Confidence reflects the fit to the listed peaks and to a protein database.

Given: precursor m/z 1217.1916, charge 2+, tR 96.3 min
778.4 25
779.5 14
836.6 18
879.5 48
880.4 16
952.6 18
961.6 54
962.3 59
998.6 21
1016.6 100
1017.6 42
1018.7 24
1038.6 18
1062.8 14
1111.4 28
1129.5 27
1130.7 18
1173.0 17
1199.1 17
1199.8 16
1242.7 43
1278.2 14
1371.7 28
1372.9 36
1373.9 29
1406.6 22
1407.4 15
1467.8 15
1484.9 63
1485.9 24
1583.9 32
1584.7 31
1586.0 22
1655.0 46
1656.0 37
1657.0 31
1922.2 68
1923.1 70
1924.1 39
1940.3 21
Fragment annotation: 778.4 y7; 879.5 y8; 1016.6 y9; 1129.5 y10; 1242.7 y11; 1371.7 y12; 1484.9 y13; 1583.9 y14; 1655.0 y15; 1922.2 y18; 961.6 y18++; 1111.4 y20++; 1062.8 b10; 1940.3 b18; 998.6 y9-H2O; 1467.8 y13-NH3; 952.6 y18-H2O++; 880.4 y8 isotope; 1017.6 y9 isotope; 1130.7 y10 isotope; 1485.9 y13 isotope; 1584.7 y14 isotope; 1923.1 y18 isotope
Shortlist:
#1 VLWIPAVAVIELLHTGNLTSMR (99%)
Elemental formula: C112H185N29O29S; Error: +3.0 ppm; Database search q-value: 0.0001; Source protein: SAM-dependent MTase RsmB/NOP-type domain-containing protein (Tb11.01.8230, Q381D3); Protein's organism: Trypanosoma brucei; Neutral mass: 2432.369 Da; Residues the ladder does not order: V1-L2, W3-I4, P5-V7, G16-L18, T19-R22

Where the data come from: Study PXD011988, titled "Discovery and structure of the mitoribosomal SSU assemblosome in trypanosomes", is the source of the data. The biological material was derived from Trypanosoma brucei brucei TREU927. Sample details: strain: TREU927; material: affinity-purified mitoribosomal small subunit assembly intermediate. Digestion: trypsin. Instrument used: LTQ Orbitrap Elite. Expect fragment mass errors of up to 0.5 m/z.